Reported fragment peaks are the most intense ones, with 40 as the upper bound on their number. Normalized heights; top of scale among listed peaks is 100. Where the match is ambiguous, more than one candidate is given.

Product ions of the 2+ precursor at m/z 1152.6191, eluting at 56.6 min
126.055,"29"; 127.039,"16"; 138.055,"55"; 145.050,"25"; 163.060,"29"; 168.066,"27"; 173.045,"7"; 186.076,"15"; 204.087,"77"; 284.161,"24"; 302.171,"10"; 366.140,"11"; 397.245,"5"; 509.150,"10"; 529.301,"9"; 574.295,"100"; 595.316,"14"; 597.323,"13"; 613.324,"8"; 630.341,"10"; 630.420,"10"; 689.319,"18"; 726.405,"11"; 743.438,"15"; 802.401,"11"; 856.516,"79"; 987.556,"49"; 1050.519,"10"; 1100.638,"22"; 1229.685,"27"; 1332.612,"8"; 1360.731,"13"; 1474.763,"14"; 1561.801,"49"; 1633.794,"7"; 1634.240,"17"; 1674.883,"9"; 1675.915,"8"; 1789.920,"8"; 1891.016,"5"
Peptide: LTSLTNISNMEIMPEGSLLIK
Reliability: 99%
Modifications: none
Formula: C100H174N24O33S2
Calculated monoisotopic mass: 2303.2117 Da
Error: +5.2 ppm
Matched intensity: 42%
Organism: Homo sapiens
Residues whose order the peaks leave open: L1-S3, L4-N6, P14-E15, G16-K21
Peaks accounted for:
ion	m/z
b3-H2O	284.161
b3	302.171
b4-H2O	397.245
internal-PEGSLL	597.323
b6-NH3	613.324
b6	630.341
y6	630.420
b7-NH3	726.405
b7	743.438
y8	856.516
y9	987.556
y10	1100.638
y11	1229.685
y12	1360.731
y13	1474.763
y14	1561.801
y15	1674.883

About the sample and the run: The origin of the sample is Homo sapiens. The digest was prepared with trypsin. Method used for fragmentation: HCD.